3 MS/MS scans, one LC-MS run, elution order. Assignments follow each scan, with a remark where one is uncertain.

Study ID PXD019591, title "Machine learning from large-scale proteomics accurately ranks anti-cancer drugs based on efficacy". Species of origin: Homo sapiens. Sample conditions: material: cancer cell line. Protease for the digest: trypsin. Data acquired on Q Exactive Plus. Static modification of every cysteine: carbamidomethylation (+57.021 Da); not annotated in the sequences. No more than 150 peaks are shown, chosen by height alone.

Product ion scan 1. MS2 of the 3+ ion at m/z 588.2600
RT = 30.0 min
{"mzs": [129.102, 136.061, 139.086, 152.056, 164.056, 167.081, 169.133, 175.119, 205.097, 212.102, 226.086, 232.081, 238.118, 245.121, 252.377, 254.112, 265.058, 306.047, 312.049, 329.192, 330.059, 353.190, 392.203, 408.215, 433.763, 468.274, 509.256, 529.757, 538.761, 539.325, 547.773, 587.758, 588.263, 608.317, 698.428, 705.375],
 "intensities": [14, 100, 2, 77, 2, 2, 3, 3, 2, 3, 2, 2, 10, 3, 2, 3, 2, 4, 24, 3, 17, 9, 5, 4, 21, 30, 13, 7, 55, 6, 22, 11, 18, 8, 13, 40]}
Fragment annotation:
129.102  y1-18
167.081  b2-98
254.112  b3-98
265.058  b2
353.190  y7(2+)
408.215  y8-18(2+)
509.256  y5
608.317  y6
705.375  y7
Peptide: S(+79.97)PSVS(+79.97)PSKQPVSTSSK (70%); else S(+79.97)PSVSPS(+79.97)KQPVSTSSK (15%)
The peaks do not settle the modification site.

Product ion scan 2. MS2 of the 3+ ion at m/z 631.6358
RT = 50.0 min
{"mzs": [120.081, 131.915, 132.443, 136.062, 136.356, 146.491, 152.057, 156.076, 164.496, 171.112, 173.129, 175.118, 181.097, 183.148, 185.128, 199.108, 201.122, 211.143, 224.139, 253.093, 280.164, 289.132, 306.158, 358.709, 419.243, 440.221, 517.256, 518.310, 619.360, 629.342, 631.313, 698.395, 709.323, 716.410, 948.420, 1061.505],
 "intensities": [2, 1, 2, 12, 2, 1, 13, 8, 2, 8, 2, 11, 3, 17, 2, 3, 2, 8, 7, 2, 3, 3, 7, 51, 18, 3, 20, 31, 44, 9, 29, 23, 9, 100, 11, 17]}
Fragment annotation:
171.112  internal PT-28
173.129  internal SL-28
175.118  y1
181.097  internal PT-18
183.148  internal LP-28
199.108  internal PT
201.122  internal SL
211.143  internal LP
253.093  internal HD
289.132  y2-17
306.158  y2
358.709  y6(2+)
419.243  y3
518.310  y4
619.360  y5
698.395  y6-18
709.323  b7
716.410  y6
Peptide: GSLQAHDTS(+79.97)SLPTVIMR (40%); else GSLQAHDTSS(+79.97)LPTVIMR (35%); else GSLQAHDT(+79.97)SSLPTVIMR (15%)
The peaks do not settle the modification site.
Protein match: A-kinase anchor protein 13 (AKAP13, Q12802); Taxon: Homo sapiens

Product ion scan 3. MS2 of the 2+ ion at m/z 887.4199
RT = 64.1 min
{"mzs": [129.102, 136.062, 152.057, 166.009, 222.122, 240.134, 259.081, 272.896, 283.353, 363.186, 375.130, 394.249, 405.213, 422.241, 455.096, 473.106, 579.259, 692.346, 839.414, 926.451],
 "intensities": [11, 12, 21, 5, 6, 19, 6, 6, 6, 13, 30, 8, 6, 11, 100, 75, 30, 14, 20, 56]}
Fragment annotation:
129.102  y1-18
222.122  b2-18
240.134  b2
363.186  y3
422.241  b4-98
579.259  y5
692.346  y6
839.414  y7
926.451  y8
Peptide: (-17.03)-QKS(+79.97)LTNLSFLTDSEK (60%); else (-17.03)-QKSLT(+79.97)NLSFLTDSEK (35%)
The peaks do not settle the modification site.
Protein match: Neuron navigator 1 (NAV1, Q8NEY1); Taxon: Homo sapiens